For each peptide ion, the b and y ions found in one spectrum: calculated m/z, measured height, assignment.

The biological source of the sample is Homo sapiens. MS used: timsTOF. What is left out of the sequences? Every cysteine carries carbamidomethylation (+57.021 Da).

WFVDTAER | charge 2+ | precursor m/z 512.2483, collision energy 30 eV
304.162 23 y2
375.199 21 y3
476.246 37 y4
591.273 17 y5
690.342 100 y6
837.410 19 y7

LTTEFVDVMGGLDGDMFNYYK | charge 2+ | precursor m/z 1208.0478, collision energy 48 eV
310.176 45 y2
473.239 39 y3
587.282 52 y4
592.298 48 b5
691.366 22 b6
734.351 48 y5
806.393 49 b7
905.461 39 b8
1036.502 37 b9
1037.440 80 y8
1093.523 39 b10
1152.467 29 y9
1263.629 33 b12
1322.572 100 y11
1378.656 60 b13
1379.594 25 y12
1510.634 23 y13

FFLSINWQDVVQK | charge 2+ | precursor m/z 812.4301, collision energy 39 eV
275.171 81 y2
295.144 94 b2
374.240 77 y3
408.228 82 b3
473.308 38 y4
495.260 62 b4
588.335 72 y5
608.344 26 b5
716.394 19 y6
722.387 60 b6
902.473 25 y7
908.466 19 b7
1016.516 100 y8
1036.525 23 b8
1129.600 28 y9
1151.552 49 b9
1216.632 68 y10
1329.716 22 y11
1349.689 19 b11

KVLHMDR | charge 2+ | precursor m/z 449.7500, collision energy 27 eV
290.146 47 y2
341.255 81 b3
421.186 65 y3
558.245 100 y4
609.354 35 b5
671.329 75 y5
724.381 24 b6
770.398 81 y6

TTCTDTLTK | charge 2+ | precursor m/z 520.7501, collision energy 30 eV
248.160 45 y2
462.292 71 y4
464.181 45 b4
577.319 29 y5
579.208 96 b5
678.367 100 y6
838.398 74 y7
939.445 57 y8

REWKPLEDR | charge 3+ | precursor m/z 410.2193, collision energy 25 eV
266.640 43 y4 2+
286.151 71 b2
290.146 38 y2
315.166 46 y5 2+
379.214 62 y6 2+
419.188 35 y3
472.230 71 b3
472.253 41 y7 2+
527.769 40 b8 2+
532.273 78 y4
600.325 93 b4
629.325 100 y5
757.420 18 y6

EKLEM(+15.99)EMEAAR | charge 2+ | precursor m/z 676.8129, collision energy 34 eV
258.145 100 b2
371.229 60 b3
500.271 39 b4
577.276 51 y5
647.307 75 b5
706.319 49 y6
776.349 91 b6
853.354 65 y7
982.397 35 y8
1095.481 47 y9

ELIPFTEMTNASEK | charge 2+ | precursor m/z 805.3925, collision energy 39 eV
243.134 49 b2
356.218 93 b3
363.187 65 y3
548.267 77 y5
649.315 100 y6
701.387 83 b6
780.356 58 y7
1010.446 68 y9
1157.514 42 y10
1254.567 84 y11

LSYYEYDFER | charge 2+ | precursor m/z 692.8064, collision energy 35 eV
364.187 18 b3
451.230 11 y3
527.250 22 b4
566.257 30 y4
729.320 34 y5
858.363 100 y6
1021.426 59 y7
1184.490 10 y8
1271.521 12 y9

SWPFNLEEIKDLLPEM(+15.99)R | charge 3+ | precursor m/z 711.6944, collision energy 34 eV
274.119 50 b2
322.154 100 y2
509.273 41 y8 2+
548.250 59 y4
565.816 95 y9 2+
661.334 35 y5
745.367 44 b6
751.400 74 y12 2+
774.418 44 y6
808.422 53 y13 2+
889.445 30 y7
930.482 49 y15 2+
1130.624 46 y9